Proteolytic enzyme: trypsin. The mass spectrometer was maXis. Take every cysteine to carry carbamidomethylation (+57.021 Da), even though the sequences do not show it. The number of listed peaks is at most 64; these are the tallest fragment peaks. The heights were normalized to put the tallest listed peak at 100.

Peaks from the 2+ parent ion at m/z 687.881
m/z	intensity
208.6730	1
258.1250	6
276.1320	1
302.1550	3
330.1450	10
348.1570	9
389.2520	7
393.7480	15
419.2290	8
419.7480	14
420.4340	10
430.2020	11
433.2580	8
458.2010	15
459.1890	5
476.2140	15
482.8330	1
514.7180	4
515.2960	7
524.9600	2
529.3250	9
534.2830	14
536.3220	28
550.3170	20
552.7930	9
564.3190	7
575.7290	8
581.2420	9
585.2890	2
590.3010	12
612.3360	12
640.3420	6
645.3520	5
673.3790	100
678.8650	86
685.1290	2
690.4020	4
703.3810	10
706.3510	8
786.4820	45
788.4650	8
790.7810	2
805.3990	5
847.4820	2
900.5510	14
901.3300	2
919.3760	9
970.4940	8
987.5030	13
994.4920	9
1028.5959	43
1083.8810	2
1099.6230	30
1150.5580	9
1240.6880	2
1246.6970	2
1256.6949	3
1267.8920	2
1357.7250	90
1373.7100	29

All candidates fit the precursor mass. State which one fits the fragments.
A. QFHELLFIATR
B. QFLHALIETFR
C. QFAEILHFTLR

(C)

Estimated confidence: 99%
Marked peaks:
| m/z | ion |
|---|---|
| 258.1250 | b2-H2O |
| 276.1320 | b2 |
| 330.1450 | b3-NH3 |
| 348.1570 | internal FAE |
| 389.2520 | y3 |
| 458.2010 | b4-H2O |
| 459.1890 | b4-NH3 |
| 476.2140 | b4 |
| 536.3220 | y4 |
| 550.3170 | y9^2 |
| 673.3790 | y5 |
| 1028.5959 | y8 |
| 1099.6230 | y9 |
| 1246.6970 | y10 |